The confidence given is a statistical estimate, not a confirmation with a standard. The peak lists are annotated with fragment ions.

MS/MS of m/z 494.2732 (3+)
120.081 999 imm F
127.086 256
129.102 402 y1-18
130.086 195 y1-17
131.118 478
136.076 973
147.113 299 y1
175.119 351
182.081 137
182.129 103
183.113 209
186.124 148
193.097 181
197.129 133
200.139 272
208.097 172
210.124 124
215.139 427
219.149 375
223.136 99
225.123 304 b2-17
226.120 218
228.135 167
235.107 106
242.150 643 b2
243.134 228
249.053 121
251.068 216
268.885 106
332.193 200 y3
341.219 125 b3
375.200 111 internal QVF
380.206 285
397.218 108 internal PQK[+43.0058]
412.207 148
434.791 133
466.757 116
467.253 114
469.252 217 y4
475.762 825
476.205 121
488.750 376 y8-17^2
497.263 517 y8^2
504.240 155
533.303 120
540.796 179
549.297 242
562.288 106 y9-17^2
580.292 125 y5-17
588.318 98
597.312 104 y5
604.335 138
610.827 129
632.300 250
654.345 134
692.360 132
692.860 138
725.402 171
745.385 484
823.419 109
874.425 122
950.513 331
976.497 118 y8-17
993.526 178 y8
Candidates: {"IQVFPQK[+43.0058]QHGQK": "weak, 60%"}
Observed mass: 1479.798 Da

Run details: Protease used: trypsin.